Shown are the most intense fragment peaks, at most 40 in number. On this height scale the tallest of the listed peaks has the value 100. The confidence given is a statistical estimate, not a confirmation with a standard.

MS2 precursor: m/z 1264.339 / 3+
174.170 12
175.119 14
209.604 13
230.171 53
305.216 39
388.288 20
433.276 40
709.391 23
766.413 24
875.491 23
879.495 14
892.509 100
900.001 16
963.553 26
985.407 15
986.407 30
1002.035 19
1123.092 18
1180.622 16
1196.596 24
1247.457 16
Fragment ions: 305.216 is intact tag, 433.276 is b1, 709.391 is b3, 766.413 is b4, 875.491 is y5-NH3, 879.495 is b5, 892.509 is y5, 900.001 is b11++, 963.553 is y6, 1002.035 is b13++, 1123.092 is b15++, 1180.622 is b16++, 1196.596 is b8
First choice: (+304.21)-QFEGLSDDK(+304.21)LGFGLEDEPLEAPTK(+304.21)EN
Certainty: good
Monoisotopic mass: 3789.9771 Da
Share of listed intensity explained: 69%
Protein: Erlin-2 (Erlin2, Q8BFZ9)
Protein positions: 315-340

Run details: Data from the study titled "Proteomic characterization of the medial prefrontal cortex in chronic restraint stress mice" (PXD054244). The sample material stems from Mus musculus. Recorded for this sample: material: medial prefrontal cortex. Protein digestion was performed with trypsin. Instrument used: Orbitrap Fusion Lumos.